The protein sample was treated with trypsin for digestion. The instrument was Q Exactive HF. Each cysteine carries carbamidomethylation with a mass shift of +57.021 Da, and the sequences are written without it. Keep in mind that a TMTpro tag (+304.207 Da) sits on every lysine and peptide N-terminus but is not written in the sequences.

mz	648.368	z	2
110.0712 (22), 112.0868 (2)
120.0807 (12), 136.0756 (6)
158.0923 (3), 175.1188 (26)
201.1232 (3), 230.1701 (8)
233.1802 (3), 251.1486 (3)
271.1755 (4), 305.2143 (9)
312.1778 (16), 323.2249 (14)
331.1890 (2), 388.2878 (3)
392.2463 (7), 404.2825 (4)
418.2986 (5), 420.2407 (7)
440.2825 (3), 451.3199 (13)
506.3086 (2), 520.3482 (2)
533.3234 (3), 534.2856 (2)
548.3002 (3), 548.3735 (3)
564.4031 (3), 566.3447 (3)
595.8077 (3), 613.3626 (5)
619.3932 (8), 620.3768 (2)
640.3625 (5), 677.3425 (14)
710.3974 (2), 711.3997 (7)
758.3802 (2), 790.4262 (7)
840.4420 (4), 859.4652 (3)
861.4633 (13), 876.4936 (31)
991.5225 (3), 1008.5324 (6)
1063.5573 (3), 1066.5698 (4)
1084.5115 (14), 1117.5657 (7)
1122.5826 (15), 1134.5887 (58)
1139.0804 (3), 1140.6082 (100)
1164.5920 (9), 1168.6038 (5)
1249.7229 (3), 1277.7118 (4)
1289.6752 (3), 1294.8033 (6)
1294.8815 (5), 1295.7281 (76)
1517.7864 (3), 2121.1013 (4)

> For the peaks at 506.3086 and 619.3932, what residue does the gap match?
A difference of 113.0846 is observed; it matches leucine or isoleucine (L/I), residue mass 113.0841.

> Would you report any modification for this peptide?
No reportable modification.

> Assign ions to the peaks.
y1 +R 175.1188
y4 +AFL 506.3086
y5 +I 619.3932
y7 +QE 876.4936
b1 +D 420.2407
b2 +Q 548.3002
b3 +E 677.3425
b4 +I 790.4262
b5 +A 861.4633
b6 +F 1008.5324
y1-17 158.0923
y2-17 271.1755
y7-17 859.4652
a1 392.2463
precursor 1295.7281
imm. R-17 112.0868
imm. F 120.0807
tag ion 305.2143

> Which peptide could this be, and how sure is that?
DQEIAFLR (prob. 0.99)

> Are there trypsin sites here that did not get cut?
Zero.